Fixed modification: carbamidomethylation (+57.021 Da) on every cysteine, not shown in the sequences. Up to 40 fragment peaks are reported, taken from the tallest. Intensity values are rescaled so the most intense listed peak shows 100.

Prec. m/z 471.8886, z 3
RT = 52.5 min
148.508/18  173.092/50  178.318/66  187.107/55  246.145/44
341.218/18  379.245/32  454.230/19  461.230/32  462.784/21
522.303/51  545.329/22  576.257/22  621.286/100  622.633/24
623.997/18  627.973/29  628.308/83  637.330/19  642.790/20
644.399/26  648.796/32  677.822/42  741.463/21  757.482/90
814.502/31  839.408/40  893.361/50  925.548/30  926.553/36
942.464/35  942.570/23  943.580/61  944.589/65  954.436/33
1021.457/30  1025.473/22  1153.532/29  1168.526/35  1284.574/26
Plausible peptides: {"TAGFKDAMDAAGMK": "99%"}
Mods: none
Calculated monoisotopic mass: 1412.6428 Da
Mass error: +0.8 ppm
Matched intensity: 39%
Bond coverage: 11 of 13
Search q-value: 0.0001
Observed mass: 1412.644 Da
Labelled peaks: 173.09 = b2; 461.23 = z5; 522.30 = c5; 576.26 = z6; 621.29 = y12++; 637.33 = c6; 642.79 = c13++; 648.80 = z13++; 839.41 = c8; 893.36 = z9; 954.44 = c9; 1021.46 = z10; 1025.47 = c10; 1153.53 = c12; 1168.53 = z11; 1284.57 = c13

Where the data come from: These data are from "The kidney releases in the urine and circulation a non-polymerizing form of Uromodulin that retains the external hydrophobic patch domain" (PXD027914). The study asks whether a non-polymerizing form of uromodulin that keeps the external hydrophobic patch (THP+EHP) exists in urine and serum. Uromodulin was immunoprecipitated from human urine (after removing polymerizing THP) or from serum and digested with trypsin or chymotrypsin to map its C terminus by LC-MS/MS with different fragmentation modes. The sample: organism: Homo sapiens; method: Orbitrap Fusion Lumos, trypsin digest, EThcD. Enzyme used for proteolysis: trypsin. Which fragmentation method? EThcD.